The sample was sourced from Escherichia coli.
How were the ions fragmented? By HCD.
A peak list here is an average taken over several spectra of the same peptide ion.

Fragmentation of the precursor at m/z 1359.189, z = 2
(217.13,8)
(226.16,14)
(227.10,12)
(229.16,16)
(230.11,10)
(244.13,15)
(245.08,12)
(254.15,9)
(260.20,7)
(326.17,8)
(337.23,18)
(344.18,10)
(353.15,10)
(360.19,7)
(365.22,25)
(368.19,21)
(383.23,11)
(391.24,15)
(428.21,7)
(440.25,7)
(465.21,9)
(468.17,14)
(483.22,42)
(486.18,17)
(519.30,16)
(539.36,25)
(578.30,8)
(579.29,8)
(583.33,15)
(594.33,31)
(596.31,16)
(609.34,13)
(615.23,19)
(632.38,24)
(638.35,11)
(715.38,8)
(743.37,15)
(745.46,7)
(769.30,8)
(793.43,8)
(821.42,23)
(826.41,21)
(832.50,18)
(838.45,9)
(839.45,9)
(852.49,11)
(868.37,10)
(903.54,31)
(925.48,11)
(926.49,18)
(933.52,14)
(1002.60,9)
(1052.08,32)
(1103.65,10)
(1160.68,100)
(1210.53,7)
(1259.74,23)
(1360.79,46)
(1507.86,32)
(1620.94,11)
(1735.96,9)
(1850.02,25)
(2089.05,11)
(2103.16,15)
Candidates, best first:
* E[Glu->pyro-Glu]ASTDEPGVNDLFTVGTVASILQMLK (high, 99%)
Molecular formula: C119H193N29O41S | Theoretical neutral mass: 2716.3629 Da | Matched intensity: 59% | Bonds covered: 19 of 25 | Protein match: Lon protease (lon, P0A9M0) | Residues: 57-82 | Organism: Escherichia coli | Residues whose order the peaks leave open: E1-D5, P7-G8, L25-K26
Assigned peaks:
(217.13,8) ?
(226.16,14) ?
(227.10,12) int(EP)
(229.16,16) ?
(230.11,10) ?
(244.13,15) ?
(245.08,12) int(DE)
(254.15,9) int(PGV)
(260.20,7) y2
(326.17,8) ?
(337.23,18) ?
(344.18,10) ?
(353.15,10) b4-H2O
(360.19,7) ?
(365.22,25) ?
(368.19,21) int(PGVN)
(383.23,11) ?
(391.24,15) y3
(428.21,7) ?
(440.25,7) ?
(465.21,9) ?
(468.17,14) b5-H2O
(483.22,42) int(PGVND)
(486.18,17) b5
(519.30,16) y4
(539.36,25) ?
(578.30,8) ?
(579.29,8) ?
(583.33,15) ?
(594.33,31) ?
(596.31,16) int(PGVNDL)
(609.34,13) ?
(615.23,19) b6
(632.38,24) y5
(638.35,11) ?
(715.38,8) ?
(743.37,15) ?
(745.46,7) y6
(769.30,8) b8
(793.43,8) ?
(821.42,23) ?
(826.41,21) ?
(832.50,18) y7
(838.45,9) ?
(839.45,9) ?
(852.49,11) ?
(868.37,10) b9
(903.54,31) y8
(925.48,11) ?
(926.49,18) ?
(933.52,14) ?
(1002.60,9) y9
(1052.08,32) y20++
(1103.65,10) y10
(1160.68,100) y11
(1210.53,7) b12
(1259.74,23) y12
(1360.79,46) y13
(1507.86,32) y14
(1620.94,11) y15
(1735.96,9) y16
(1850.02,25) y17
(2089.05,11) ?
(2103.16,15) y20